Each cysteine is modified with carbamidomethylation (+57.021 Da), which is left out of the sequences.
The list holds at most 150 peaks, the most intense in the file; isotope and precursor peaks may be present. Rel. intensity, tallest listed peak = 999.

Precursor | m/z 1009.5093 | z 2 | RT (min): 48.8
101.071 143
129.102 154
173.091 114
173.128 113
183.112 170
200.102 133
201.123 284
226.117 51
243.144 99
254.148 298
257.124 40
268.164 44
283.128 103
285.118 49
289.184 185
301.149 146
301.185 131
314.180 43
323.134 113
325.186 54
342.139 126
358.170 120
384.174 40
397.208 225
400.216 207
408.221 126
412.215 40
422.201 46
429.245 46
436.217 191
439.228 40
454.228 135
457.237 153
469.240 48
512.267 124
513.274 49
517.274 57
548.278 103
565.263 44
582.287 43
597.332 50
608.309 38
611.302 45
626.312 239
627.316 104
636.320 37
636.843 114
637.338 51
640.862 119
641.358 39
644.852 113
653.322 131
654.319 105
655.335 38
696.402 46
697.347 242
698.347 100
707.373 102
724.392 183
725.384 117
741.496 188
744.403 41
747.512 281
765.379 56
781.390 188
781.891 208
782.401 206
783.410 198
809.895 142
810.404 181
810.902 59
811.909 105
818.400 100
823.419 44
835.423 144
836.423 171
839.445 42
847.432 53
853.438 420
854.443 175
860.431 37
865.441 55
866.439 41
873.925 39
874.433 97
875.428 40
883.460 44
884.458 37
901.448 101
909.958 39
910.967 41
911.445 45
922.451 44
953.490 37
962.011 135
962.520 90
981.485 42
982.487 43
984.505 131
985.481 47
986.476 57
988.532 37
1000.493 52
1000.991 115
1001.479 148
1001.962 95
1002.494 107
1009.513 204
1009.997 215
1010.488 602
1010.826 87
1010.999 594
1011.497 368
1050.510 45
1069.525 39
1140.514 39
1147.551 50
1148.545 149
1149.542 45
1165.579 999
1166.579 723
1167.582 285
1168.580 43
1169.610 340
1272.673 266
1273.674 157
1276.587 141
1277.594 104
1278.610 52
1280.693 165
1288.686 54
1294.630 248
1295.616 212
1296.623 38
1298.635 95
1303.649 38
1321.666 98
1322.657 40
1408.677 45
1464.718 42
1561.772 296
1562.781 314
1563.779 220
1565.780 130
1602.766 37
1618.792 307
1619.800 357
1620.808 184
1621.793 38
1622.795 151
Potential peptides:
1) VTAQGPGLEPSGNIANKTTY, 0.99
PTMs: none
Molecular formula: C87H140N24O31
Calculated mass: 2017.0116 Da
Precursor error: -3.8 ppm
Bonds covered: 14 of 19
From protein: Filamin-A (FLNA, P21333)
Position in protein: 384-403
Measured neutral mass: 2017.004 Da
Residues whose order the peaks leave open: V1-T2, P10-S11, G12-I14, T19-Y20
Fragment annotation:
- 283.128: y2
- 384.174: y3
- 512.267: y4
- 626.312: y5
- 697.347: y6
- 981.485: y9
- 1165.579: y11
- 1294.630: y12
- 1464.718: y14
- 1561.772: y15
- 781.390: y15(2+)
- 1618.792: y16
- 809.895: y16(2+)
- 873.925: y17(2+)
- 201.123: b2
- 400.216: b4
- 457.237: b5
- 611.302: b7
- 724.392: b8
- 853.438: b9
- 1321.666: b14
- 608.309: y5-18
- 1050.510: y10-18
- 1147.551: y11-18
- 1148.545: y11-17
- 1276.587: y12-18
- 183.112: b2-18
- 254.148: b3-18
- 439.228: b5-18
- 707.373: b8-17
- 835.423: b9-18
- 836.423: b9-17
- 1303.649: b14-18
- 909.958: b19-18(2+)
- 173.128: a2
- 429.245: a5
- 696.402: a8
- 1000.493: precursor-18(2+)
- 1000.991: precursor-17(2+)
- 173.091: internal TA
- 200.102: internal AQ
- 243.144: internal NK
- 257.124: internal AQG
- 268.164: internal PGL
- 301.149: internal TAQ
- 314.180: internal ANK
- 325.186: internal GPGL
- 358.170: internal TAQG
- 397.208: internal PGLE
- 469.240: internal PSGNI
- 101.071: immonium Q
- 513.274: y4 M+1
- 627.316: y5 M+1
- 698.347: y6 M+1
- 781.891: y15(2+) M+1
- 810.404: y16(2+) M+1
- 810.902: y16(2+) M+2
- 854.443: b9 M+1
- 982.487: y9 M+1
- 1149.542: y11-17 M+1
- 1166.579: y11 M+1
- 1167.582: y11 M+2
- 1168.580: y11 M+3
- 1277.594: y12-18 M+1
- 1562.781: y15 M+1
- 1563.779: y15 M+2
- 1619.800: y16 M+1
- 1620.808: y16 M+2

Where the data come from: Taxon: Homo sapiens. Experimental condition: extract: whole proteome; method: triplex SILAC (light/medium/heavy), basic reversed-phase fractionation, Q Exactive; silac mix: light lenalidomide 1 uM, medium lenalidomide 10 uM, heavy DMSO; fraction: 22. These are HCD spectra.